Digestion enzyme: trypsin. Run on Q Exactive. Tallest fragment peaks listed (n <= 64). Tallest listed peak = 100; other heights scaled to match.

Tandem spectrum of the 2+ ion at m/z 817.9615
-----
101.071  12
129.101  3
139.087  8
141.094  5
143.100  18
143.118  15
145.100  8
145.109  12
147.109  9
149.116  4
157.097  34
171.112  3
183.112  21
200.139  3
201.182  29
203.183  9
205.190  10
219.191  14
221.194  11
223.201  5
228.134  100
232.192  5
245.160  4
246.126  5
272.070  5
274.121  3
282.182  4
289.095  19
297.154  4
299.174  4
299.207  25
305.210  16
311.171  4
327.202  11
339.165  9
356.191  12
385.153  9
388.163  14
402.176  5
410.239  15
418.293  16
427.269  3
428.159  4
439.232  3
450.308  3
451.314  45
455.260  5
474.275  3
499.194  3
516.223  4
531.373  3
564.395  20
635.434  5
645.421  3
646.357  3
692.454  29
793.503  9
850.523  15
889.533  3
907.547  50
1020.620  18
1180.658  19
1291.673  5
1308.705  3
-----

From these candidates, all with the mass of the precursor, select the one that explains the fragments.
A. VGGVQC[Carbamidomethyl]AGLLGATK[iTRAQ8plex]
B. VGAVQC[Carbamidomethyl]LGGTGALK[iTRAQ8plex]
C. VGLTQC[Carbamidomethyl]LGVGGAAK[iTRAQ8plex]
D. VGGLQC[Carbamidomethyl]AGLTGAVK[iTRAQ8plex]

B = VGAVQC[Carbamidomethyl]LGGTGALK[iTRAQ8plex]. Match counts for b and y ions: 3 for A, 14 for B, 2 for C and 7 for D.

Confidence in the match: 99%
Fragment annotation:
101.071 → imm. Q
129.101 → a2
139.087 → b2-H2O
143.118 → internal AV-CO
157.097 → b2
171.112 → internal AV
200.139 → a3
228.134 → b3
246.126 → internal C[Carbamidomethyl]L-CO
274.121 → internal C[Carbamidomethyl]L
289.095 → internal QC[Carbamidomethyl]
299.207 → a4
305.210 → whole tag
327.202 → b4
356.191 → internal GAVQ
388.163 → internal VQC[Carbamidomethyl]
402.176 → internal QC[Carbamidomethyl]L
451.314 → y1
455.260 → b5
564.395 → y2
635.434 → y3
646.357 → y10-NH3^2
692.454 → y4
793.503 → y5
850.523 → y6
889.533 → y7-H2O
907.547 → y7
1020.620 → y8
1180.658 → y9
1291.673 → y10-NH3
1308.705 → y10